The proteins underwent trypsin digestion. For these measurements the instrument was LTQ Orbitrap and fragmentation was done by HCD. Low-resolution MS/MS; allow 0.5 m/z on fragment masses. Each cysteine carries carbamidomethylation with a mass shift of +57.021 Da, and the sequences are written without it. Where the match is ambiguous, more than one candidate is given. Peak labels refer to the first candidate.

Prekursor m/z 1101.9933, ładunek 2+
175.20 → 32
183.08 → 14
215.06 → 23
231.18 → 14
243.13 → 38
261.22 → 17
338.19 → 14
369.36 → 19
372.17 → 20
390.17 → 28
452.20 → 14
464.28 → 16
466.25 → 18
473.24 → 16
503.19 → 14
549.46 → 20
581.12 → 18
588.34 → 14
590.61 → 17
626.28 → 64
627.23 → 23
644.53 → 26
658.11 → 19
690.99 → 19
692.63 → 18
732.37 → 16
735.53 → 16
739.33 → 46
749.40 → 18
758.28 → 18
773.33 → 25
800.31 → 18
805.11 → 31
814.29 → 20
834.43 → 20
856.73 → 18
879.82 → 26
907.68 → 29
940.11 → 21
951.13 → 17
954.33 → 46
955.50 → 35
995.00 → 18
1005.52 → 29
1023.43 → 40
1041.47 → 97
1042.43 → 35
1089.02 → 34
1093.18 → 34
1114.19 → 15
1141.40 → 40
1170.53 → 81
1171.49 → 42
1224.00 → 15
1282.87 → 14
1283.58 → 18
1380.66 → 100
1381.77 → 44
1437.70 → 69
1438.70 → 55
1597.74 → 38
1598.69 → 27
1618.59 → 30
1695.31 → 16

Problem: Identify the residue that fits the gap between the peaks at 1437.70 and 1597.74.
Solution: The step is 160.04; cysteine (C) with carbamidomethylation has residue mass 160.03 and matches it.

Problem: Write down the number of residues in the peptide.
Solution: Length: 18 residues.

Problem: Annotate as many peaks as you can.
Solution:
m/z 175.20: y1+
m/z 338.19: y2+
m/z 466.25: y3+
m/z 626.28: y4+
m/z 739.33: y5+
m/z 954.33: y7+
m/z 1041.47: y8+
m/z 1170.53: y9+
m/z 1283.58: y10+
m/z 1380.66: y11+
m/z 690.99: y11++
m/z 1437.70: y12+
m/z 1597.74: y13+
m/z 907.68: y15++
m/z 243.13: b2+
m/z 390.17: b3+
m/z 1023.43: y8-H2O+
m/z 372.17: b3-H2O+
m/z 473.24: b4-H2O+
m/z 588.34: b5-H2O+
m/z 215.06: a2+
m/z 1093.18: precursor-H2O++
m/z 627.23: y4+ M+1
m/z 955.50: y7+ M+1
m/z 1042.43: y8+ M+1
m/z 1171.49: y9+ M+1
m/z 1381.77: y11+ M+1
m/z 1438.70: y12+ M+1
m/z 1598.69: y13+ M+1

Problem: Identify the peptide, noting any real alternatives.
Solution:
  ELFTDCGPLESSQLCQYR	99%

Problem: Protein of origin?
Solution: Chloride channel protein (clcn3, A0A8M9Q887), residues 462 to 479.